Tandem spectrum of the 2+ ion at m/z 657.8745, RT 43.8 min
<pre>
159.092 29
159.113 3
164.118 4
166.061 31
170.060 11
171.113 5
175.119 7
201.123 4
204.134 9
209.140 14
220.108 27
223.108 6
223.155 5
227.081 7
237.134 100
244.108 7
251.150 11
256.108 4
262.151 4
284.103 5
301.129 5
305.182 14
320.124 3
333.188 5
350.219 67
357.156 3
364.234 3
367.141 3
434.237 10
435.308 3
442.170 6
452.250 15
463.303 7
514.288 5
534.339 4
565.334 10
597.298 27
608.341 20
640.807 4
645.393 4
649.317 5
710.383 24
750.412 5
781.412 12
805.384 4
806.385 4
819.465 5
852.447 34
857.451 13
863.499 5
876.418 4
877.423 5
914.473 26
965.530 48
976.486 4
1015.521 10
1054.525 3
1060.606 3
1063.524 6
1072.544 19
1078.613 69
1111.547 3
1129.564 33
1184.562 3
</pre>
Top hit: VHLIATDIFTGK
Conf.: confident
Runners-up: nothing close
Formula: C61H99N15O17 | Calculated monoisotopic mass: 1313.7343 Da | Mass error: +0.1 ppm | Intensity explained: 55% | Backbone bonds with an ion: 9 of 11 | Precursor neutral mass: 1313.734 Da | Order taken from the database: T6-D7, G11-K12
Peak assignments:
237.134  b2+
1078.613  y10+
350.219  b3+
965.530  y9+
852.447  y8+
608.341  y11++
452.250  y4+
209.140  a2+
305.182  y3+
781.412  y7+
251.150  HL internal
565.334  y5+
434.237  y4-H2O+
204.134  y2+
463.303  b4+
750.412  b7+
863.499  b8+
223.155  HL-CO internal
534.339  b5+
435.308  a4+
364.234  HLI internal
1060.606  y10-H2O+
Apparently also in the isolation window: WGGTGFIYTASR, 2+, precursor 658.32. Ions: y1+ 175.119, b2+ 244.108, y2+ 262.151, b3+ 301.129, y3+ 333.188, y5+ 597.298, y6+ 710.383, y7+ 857.451, y8+ 914.473, y9+ 1015.521, y10+ 1072.544, y11+ 1129.564

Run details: Digestion protease: trypsin. Which instrument and fragmentation? Q Exactive HF and HCD.